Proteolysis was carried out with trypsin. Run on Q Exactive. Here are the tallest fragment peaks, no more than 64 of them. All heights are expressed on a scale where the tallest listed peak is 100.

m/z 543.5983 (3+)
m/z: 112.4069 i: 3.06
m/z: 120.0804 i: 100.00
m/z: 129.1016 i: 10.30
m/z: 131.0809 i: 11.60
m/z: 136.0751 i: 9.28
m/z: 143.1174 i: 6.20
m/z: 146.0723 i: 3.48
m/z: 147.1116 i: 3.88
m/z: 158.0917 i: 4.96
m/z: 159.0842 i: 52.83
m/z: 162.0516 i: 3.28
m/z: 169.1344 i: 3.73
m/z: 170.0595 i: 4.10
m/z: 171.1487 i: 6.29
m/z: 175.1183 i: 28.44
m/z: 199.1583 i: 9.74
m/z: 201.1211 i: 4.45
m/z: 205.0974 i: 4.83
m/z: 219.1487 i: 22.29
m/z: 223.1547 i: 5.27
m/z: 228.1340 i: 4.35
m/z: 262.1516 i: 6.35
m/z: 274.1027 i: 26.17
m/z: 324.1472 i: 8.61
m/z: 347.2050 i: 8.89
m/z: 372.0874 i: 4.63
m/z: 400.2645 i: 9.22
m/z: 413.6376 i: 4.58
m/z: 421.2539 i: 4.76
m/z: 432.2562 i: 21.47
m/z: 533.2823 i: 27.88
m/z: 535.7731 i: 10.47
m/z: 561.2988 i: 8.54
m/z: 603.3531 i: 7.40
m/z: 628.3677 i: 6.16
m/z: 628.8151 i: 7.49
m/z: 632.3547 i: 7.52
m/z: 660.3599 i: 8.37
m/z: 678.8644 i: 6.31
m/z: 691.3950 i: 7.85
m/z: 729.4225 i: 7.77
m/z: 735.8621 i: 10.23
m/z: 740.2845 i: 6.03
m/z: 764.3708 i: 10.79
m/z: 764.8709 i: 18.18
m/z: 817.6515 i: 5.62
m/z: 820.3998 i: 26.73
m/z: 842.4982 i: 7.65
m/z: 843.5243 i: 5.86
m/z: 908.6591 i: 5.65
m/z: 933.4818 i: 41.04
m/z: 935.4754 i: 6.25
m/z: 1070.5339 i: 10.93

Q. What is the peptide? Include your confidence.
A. TGDVWHIC(cam)VEGLSR [0.99]

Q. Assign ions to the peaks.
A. y8 (933.4818) | y1 (175.1183) | y7 (820.3998) | b3 (274.1027) | y4 (432.2562) | y13^2+ M+1 (764.8709) | a2 (131.0809) | y9 (1070.5339) | y13^2+ (764.3708) | y9^2+ (535.7731) | y12^2+ (735.8621) | y5 (561.2988) | y6 (660.3599) | y10^2+ (628.8151) | y2 (262.1516) | y1-NH3 (158.0917)

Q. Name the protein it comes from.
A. isoamylase (GSMUA_232730.1, A0A8D7F077, Musa acuminata), residues 170 to 183; number of other genes with the same peptide: 3.

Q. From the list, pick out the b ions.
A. b3.

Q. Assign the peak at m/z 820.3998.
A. Peak at m/z 820.3998, assigned y7: the last 7 residues (CVEGLSR), charge 1+.